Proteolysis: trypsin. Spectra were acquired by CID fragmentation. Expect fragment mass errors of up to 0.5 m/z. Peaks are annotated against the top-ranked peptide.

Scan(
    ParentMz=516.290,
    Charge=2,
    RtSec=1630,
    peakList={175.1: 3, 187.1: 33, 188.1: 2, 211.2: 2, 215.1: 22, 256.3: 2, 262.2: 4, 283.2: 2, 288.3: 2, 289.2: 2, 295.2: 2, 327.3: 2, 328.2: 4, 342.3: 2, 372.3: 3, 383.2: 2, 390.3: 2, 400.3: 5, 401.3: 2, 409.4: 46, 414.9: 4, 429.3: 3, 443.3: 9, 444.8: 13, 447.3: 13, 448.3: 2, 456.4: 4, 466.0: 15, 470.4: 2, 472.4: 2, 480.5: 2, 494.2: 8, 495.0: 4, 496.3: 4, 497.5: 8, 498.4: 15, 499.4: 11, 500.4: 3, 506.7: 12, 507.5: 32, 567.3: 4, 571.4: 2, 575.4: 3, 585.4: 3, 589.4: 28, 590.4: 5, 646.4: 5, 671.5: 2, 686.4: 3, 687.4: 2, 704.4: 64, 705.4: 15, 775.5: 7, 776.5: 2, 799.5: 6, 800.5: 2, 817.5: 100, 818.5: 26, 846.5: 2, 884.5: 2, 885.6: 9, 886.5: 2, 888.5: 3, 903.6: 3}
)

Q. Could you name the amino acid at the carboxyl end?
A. It is lysine (K).

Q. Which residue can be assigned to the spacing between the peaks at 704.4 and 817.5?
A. A gap of 113.1 fits leucine or isoleucine (L/I), residue mass 113.1.

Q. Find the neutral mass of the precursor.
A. It comes to 1030.565 Da, via (m/z − 1.00728) × 2.

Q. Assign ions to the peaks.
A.
817.5,y8
704.4,y7
409.4,y8++
187.1,a2
507.5,precursor-H2O++
589.4,y6
818.5,y8 iso1
215.1,b2
705.4,y7 iso1
466.0,y9++
447.3,y4
443.3,b4
885.6,b9
799.5,y8-H2O
590.4,y6 iso1
496.3,b5-H2O
262.2,y2
328.2,b3
567.3,b6-H2O
372.3,y3-H2O
686.4,y7-H2O
429.3,y4-H2O
585.4,b6
390.3,y3
886.5,b9 iso1
448.3,y4 iso1
571.4,y6-H2O

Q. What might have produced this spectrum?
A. TLLDAAGKDK
ID confidence: confident, 99%